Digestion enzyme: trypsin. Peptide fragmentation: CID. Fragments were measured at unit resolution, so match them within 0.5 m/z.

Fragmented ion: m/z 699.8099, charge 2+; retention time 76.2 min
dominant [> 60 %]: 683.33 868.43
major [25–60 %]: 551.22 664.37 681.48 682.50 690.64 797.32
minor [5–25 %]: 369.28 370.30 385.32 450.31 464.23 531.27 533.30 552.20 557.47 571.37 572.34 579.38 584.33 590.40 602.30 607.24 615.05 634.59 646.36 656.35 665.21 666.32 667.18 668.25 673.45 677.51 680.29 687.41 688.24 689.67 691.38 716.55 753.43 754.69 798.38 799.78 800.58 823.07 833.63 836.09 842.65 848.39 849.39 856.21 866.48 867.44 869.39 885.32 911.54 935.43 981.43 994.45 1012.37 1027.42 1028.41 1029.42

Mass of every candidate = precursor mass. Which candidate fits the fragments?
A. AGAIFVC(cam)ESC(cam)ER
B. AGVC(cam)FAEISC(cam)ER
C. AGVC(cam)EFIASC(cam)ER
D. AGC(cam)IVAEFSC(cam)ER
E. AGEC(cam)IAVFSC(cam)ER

Choice E (AGEC(cam)IAVFSC(cam)ER). b and y ions with a match: 6 for A, 5 for B, 5 for C, 6 for D and 11 for E.

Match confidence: 0.99
Labelled peaks:
464.23: y(3)
551.22: y(4)
797.32: y(6)
868.43: y(7)
981.43: y(8)
571.37: y(9)^2
664.37: y(11)^2
531.27: b(5)
602.30: b(6)
848.39: b(8)
935.43: b(9)
533.30: y(4)-H2O
680.29: y(5)-H2O
584.33: b(6)-H2O
683.33: b(7)-H2O
690.64: prec-H2O^2
552.20: y(4) M+1
798.38: y(6) M+1
849.39: b(8) M+1
869.39: y(7) M+1